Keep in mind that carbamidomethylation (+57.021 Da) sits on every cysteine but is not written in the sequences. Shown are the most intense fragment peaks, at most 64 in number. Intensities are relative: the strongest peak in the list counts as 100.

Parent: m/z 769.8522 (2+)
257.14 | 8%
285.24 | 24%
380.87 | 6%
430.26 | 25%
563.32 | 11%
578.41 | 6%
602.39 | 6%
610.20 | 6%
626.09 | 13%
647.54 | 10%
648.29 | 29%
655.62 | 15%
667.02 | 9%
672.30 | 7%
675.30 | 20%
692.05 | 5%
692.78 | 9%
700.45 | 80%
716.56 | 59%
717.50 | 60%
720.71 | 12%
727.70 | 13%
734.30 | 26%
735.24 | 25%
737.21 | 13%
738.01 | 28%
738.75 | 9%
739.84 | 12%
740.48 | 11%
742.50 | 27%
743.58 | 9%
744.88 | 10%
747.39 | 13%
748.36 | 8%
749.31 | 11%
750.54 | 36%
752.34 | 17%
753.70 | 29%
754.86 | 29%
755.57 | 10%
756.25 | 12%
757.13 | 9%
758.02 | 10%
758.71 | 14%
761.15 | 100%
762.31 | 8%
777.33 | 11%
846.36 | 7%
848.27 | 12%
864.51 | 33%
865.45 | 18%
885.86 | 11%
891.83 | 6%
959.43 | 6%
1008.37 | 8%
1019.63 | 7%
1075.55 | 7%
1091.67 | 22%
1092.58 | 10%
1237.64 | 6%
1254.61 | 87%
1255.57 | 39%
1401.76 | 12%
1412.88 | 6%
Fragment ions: 648.29 y6; 777.33 y7 +E; 864.51 y8 +S; 1091.67 y10 +NL; 1254.61 y11 +Y; 1401.76 y12 +F; 285.24 b2 +HF; 675.30 b5 +YNL; 846.36 y8-H2O; 959.43 y9-H2O; 1237.64 y11-NH3; 1075.55 b9-NH3; 257.14 a2; 647.54 a5; 430.26 b3-H2O or y4-NH3; 761.15 prec-H2O++; 865.45 y8 isotope; 1255.57 y11 isotope
Suggested sequence: HFYNLSESNNASR
Confidence: 99%
Modified residues: none
Calculated mass: 1537.6910 Da
Backbone bonds with an ion: 6 of 12
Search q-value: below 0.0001
From protein: Uncharacterized protein (B2M23_00660, A0AAC9QR19)
Organism: Eubacterium limosum

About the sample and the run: Taxon: Eubacterium limosum. The sample: strain: ATCC 8486; material: cells; medium: defined medium with 50 mM proline betaine; treatment: growth substrate proline betaine. Peptides were generated by digestion with trypsin. Source instrument: Orbitrap Fusion. Low-resolution MS/MS; allow 0.5 m/z on fragment masses.